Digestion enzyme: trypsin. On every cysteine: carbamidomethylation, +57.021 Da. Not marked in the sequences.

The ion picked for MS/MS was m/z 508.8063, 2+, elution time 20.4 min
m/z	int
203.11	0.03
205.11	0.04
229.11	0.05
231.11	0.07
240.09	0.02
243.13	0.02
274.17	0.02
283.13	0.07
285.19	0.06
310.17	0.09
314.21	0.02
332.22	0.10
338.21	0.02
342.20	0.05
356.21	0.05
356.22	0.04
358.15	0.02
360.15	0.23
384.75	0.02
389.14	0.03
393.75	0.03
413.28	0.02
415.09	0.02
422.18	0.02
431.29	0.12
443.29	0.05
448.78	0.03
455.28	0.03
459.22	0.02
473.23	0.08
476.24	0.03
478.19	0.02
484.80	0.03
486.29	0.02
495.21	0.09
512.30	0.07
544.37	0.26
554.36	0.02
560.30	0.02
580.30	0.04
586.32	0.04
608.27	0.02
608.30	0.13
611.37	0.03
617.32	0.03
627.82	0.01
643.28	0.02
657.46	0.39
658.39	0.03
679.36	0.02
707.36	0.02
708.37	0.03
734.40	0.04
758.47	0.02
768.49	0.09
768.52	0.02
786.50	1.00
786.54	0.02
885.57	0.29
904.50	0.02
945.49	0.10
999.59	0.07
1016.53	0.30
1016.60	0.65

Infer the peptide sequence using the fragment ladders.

Precursor (2+) at m/z 508.8063: neutral mass 1015.598 Da.

y fragments, read from the C-terminus, starting with one water and one proton (19.018):
y? 332.22: +313.20 = an unassigned stretch
y? 431.29: +99.07 = V
y? 544.37: +113.08 = L/I
y? 657.46: +113.09 = L/I
y? 786.50: +129.04 = E
y? 885.57: +99.07 = V
Difference between MH+ and the last y ion: 131.04 = M

Here is the b series, read from the N-terminus and starting from a proton (1.007):
b2 231.11: +230.10 = a gap (could be E + T, or M + V, in either order)
b3 360.15: +129.04 = E
b4 473.23: +113.08 = L/I
b5 586.32: +113.09 = L/I

So far the sequence reads MVELLV[gap 313.20], with masses in place of the unread parts. L stands for leucine or isoleucine, which have the same mass.

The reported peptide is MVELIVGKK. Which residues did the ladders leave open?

- GKK: calculated 313.211, observed 313.20
The peptide's calculated mass is 1015.610 Da.

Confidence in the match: very strong, 99%
Peak labels:
- a2, 203.11
- b2, 231.11
- internal EL, 243.13
- internal VGK, 285.19
- y3-H2O, 314.21
- y3, 332.22
- internal VEL, 342.20
- internal ELI, 356.21
- b3, 360.15
- y7-H2O²⁺, 384.75
- y7²⁺, 393.75
- y4-H2O, 413.28
- y4, 431.29
- y8²⁺, 443.29
- internal VELI, 455.28
- b4, 473.23
- y5, 544.37
- b5, 586.32
- y6, 657.46
- y7-H2O, 768.49
- y7, 786.50
- y8, 885.57
- parent, 1016.60